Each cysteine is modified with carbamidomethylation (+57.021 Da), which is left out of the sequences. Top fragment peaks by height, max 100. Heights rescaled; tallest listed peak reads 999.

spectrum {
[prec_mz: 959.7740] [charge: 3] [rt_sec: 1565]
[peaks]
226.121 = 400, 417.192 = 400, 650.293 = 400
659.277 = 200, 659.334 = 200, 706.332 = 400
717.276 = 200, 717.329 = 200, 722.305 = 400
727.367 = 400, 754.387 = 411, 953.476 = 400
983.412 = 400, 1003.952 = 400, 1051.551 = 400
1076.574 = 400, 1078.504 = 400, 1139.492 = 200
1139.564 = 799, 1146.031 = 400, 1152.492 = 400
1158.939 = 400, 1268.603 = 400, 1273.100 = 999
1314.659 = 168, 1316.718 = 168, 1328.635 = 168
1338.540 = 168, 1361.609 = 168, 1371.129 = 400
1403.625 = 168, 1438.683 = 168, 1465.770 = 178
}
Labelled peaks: y6 at 754.387 | y10 at 1139.564 | y11 +E at 1268.603 | y20++ at 1078.504 | y23++ +FLE at 1273.100 | b6 at 722.305 | b10 at 1152.492 | y24-NH3++ at 1328.635
Call: M[Oxidation]GQFLEMEIGITGGEEDGVNNEHVQK, probability 55%
Neutral mass: 2876.300 Da

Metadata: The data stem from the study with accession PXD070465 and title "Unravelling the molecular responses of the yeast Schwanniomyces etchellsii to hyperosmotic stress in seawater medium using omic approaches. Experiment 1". Experimental condition: organism: Schwanniomyces etchellsii; strain: CECT 11406; material: yeast cells. Enzymatic digestion was performed using trypsin. The instrument was TripleTOF 6600+.